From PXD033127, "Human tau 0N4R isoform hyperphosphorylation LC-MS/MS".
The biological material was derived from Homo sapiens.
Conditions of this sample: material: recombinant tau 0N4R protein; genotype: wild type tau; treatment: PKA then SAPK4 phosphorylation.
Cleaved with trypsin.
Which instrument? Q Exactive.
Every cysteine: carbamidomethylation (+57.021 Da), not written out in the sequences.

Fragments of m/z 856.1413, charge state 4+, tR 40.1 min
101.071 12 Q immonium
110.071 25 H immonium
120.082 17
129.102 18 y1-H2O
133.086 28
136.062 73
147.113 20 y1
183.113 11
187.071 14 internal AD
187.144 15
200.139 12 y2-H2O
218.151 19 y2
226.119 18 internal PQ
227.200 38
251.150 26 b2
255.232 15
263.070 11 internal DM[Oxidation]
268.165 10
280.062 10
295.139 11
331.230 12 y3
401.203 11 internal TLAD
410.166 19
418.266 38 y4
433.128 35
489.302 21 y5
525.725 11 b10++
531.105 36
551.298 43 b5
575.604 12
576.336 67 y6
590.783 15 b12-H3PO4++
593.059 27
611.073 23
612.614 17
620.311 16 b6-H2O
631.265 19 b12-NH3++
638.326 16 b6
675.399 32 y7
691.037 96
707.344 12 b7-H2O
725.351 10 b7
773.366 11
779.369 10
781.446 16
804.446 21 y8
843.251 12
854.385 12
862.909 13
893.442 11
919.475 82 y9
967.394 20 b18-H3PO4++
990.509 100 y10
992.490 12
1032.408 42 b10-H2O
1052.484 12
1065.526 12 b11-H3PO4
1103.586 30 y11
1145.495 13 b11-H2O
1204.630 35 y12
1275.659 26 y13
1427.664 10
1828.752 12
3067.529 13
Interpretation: HLSNVSST[Phospho]GSIDM[Oxidation]VDS[Phospho]PQLATLADEVSASLAK selected as M+2 - 0.70; HLSNVSS[Phospho]TGSIDM[Oxidation]VDS[Phospho]PQLATLADEVSASLAK selected as M+2 - 0.10; HLSNVSSTGS[Phospho]IDM[Oxidation]VDS[Phospho]PQLATLADEVSASLAK selected as M+2 - 0.10
Same sequence; the site is what is uncertain.
Species: Homo sapiens
Precursor neutral mass: 3420.536 Da (M+2 peak)